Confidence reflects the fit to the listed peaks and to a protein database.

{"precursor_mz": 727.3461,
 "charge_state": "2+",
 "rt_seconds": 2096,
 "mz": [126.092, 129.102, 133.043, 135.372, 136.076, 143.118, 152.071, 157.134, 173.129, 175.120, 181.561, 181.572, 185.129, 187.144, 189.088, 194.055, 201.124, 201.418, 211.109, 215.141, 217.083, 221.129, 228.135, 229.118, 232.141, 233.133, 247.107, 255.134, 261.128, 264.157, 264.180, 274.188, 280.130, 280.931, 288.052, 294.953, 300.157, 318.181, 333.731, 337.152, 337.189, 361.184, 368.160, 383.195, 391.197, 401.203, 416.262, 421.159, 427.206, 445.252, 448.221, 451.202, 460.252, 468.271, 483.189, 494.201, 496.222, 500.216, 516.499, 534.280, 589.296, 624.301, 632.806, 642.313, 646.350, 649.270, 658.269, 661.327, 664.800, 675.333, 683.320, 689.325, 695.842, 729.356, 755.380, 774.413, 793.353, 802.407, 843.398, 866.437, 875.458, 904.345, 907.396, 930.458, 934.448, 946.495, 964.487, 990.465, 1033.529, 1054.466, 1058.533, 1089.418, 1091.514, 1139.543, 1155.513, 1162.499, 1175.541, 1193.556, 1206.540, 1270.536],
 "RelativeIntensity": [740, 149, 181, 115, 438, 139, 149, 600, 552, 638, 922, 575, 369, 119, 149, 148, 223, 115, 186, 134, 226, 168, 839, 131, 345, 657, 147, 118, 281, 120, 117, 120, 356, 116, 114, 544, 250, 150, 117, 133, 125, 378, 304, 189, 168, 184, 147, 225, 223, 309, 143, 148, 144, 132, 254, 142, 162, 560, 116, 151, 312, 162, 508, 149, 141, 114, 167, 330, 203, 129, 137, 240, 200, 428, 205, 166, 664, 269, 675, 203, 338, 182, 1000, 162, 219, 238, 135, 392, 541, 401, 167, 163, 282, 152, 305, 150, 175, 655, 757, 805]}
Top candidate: M(ox)LC(cam)SATLTDGVNR, probability 0.99
Modified residues: oxidation on M1 and carbamidomethylation on C3
Elemental formula: C57H100N18O22S2
Monoisotopic mass: 1452.6701 Da
Backbone bonds with an ion: 8 of 12
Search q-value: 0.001
Species: Saccharomyces cerevisiae
Precursor neutral mass: 1452.678 Da
Specificity: one end was not made by the enzyme
Peak annotations: 793.353: b7, 233.133: a2, 1193.556: y11, 175.120: y1, 1033.529: y10, 729.356: b7-CH4SO, 875.458: y8, 661.327: y6, 445.252: y4, 261.128: b2, 946.495: y9, 421.159: b3, 133.043: immonium C(cam), 1175.541: y11-H2O, 774.413: y7

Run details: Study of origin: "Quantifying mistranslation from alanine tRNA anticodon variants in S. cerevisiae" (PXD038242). The sample was obtained from Saccharomyces cerevisiae. Digestion protease: trypsin. The measurements used Orbitrap Eclipse as the mass spectrometer and HCD for fragmentation.